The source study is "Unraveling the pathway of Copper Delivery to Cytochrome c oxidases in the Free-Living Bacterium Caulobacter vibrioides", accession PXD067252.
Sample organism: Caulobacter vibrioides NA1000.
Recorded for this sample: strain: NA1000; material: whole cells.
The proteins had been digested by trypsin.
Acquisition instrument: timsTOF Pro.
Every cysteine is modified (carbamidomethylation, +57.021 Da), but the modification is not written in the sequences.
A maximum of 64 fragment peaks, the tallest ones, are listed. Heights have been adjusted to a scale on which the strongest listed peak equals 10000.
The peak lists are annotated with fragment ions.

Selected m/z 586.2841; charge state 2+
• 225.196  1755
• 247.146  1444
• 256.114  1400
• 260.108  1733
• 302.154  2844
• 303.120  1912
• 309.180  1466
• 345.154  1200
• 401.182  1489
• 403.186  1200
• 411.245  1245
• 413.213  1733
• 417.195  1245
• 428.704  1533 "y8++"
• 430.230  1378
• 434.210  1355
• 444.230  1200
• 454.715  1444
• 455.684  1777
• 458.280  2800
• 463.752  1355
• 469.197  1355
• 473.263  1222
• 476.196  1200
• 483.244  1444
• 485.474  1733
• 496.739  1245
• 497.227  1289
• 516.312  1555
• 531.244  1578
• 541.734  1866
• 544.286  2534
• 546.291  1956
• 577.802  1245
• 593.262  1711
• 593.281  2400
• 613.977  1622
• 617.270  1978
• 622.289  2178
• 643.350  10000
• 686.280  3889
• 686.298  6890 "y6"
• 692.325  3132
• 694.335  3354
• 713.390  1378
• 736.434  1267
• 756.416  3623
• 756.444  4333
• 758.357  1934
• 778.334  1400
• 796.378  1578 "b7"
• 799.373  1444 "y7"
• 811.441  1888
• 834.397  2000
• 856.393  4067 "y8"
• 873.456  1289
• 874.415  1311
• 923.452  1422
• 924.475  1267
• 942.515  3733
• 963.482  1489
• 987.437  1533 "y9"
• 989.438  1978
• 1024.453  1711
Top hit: ALMGLYM(+15.99)SGGR
P(correct): 90%
Mods: oxidation on M7 | Elemental formula: C49H82N14O15S2 | Mass error: +0.9 ppm | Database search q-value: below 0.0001 | Protein: Aminopeptidase N (pepN, P37893) | Protein positions: 108-118 | Taxon: Caulobacter vibrioides | Residues whose order the peaks leave open: A1-L2, Y6-M7, S8-R11